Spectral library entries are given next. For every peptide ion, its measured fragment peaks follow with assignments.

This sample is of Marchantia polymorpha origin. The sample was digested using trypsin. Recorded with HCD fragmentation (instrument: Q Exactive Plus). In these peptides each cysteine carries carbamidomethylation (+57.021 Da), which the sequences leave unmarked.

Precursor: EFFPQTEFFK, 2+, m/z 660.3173
102.06(35) [a1] 115.09(39) 120.08(999) [Imm-F] 129.10(101) [y1-H2O] 130.09(44) [y1-NH3] 136.08(50) 147.11(111) [y1] 175.12(52)
197.13(35) 201.12(28) 217.13(27) 226.12(131) [int PQ] 231.11(144) 244.17(26) 249.12(531) [a2] 259.11(125) [b2-H2O]
277.12(440) [b2] 294.18(59) [y2] 327.16(45) [y5-H2O^2+] 424.19(27) [b3] 438.20(27) 439.72(45) [y7-H2O^2+] 440.22(77) [y7-NH3^2+] 441.25(65) [y3]
448.73(620) [y7^2+] 456.21(74) [int PQTE] 522.26(106) [y8^2+] 570.29(43) [y4] 585.26(41) 603.28(56) [int PQTEF] 671.34(176) [y5] 722.35(28) [a6]
732.33(25) [b6-H2O] 750.34(55) [b6] 759.43(29) 782.37(60) [y6-NH3] 799.40(105) [y6] 878.44(39) [y7-H2O] 896.45(816) [y7] 1043.52(146) [y8]
Estimated confidence: secure, 99%

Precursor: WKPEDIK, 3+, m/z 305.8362
112.12(63) 120.08(590) 129.10(494) [y1-H2O] 130.06(168) 130.09(229) [y1-NH3] 132.08(407) 136.08(129) 139.09(87)
141.07(56) 143.04(88) 147.11(333) [y1] 158.09(54) [b2^2+] 159.09(158) [Imm-W] 170.06(999) 175.12(154) 183.15(59)
199.09(58) 218.15(56) 222.65(82) 226.12(92) 250.66(137) 257.14(107) 260.20(222) [y2] 262.48(74)
274.12(117) 275.21(68) 287.18(76) 288.20(120) 320.19(67) 342.13(193) 344.69(154) 347.82(51)
365.21(65) [y6^2+] 375.23(51) [y3] 380.16(51) 401.21(65) 427.22(59) 470.22(98) 500.32(235) 601.32(158) [y5]
Estimated confidence: secure, 99%

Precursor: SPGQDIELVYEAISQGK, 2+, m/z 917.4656
129.10(114) [y1-H2O] 136.08(121) [Imm-Y] 157.10(385) [a2] 159.09(199) 185.09(295) [b2] 204.13(337) [y2] 242.11(129) [b3] 259.14(193)
283.14(273) [int PGQ] 301.11(99) [int GQD] 332.19(168) [y3] 370.17(385) [b4] 398.16(339) [int PGQD] 419.22(915) [y4] 450.16(114) 467.19(150) [b5-H2O]
485.20(448) [b5] 511.25(128) [int PGQDI] 532.31(281) [y5] 570.29(219) [a6] 580.27(149) [b6-H2O] 598.28(253) [b6] 603.34(362) [y6] 640.29(108)
727.32(232) [b7] 732.38(328) [y7] 825.42(134) [y15^2+] 840.40(216) [b8] 873.94(332) [y16^2+] 895.45(999) [y8] 908.46(165) [p-H2O^2+] 908.95(126) [p-NH3^2+]
939.48(325) [b9] 994.52(621) [y9] 1107.60(539) [y10] 1180.61(117) 1236.64(832) [y11] 1349.72(328) [y12] 1464.75(432) [y13] 1649.83(225) [y15]
Estimated confidence: secure, 99%

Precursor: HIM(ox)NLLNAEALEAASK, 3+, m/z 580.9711
101.07(123) 102.06(215) [Imm-E] 110.07(226) [Imm-H] 120.08(653) 129.07(117) 129.10(280) [y1-H2O] 130.09(112) [y1-NH3] 136.08(166)
147.11(238) [y1] 158.09(117) [int NA-CO] 173.09(107) [int AE-CO] 175.12(113) 185.13(117) [int AL] 186.09(264) [int NA] 199.11(155) 201.09(192) [int AE]
227.10(200) 228.13(156) [int NL] 234.14(189) [y2] 256.62(115) [b4^2+] 290.65(134) 299.16(392) 305.16(161) 313.16(387) [b5^2+]
314.17(120) [int EAL] 369.70(142) [b6^2+] 376.22(309) [y4] 426.72(131) [b7^2+] 462.24(370) [b8^2+] 505.26(371) [y5] 512.23(896) [b4] 597.32(153) [a5]
618.34(401) [y6] 625.31(999) [b5] 689.38(655) [y7] 738.39(370) [b6] 818.42(339) [y8] 852.44(237) [b7] 889.46(244) [y9] 1003.50(382) [y10]
Estimated confidence: secure, 99%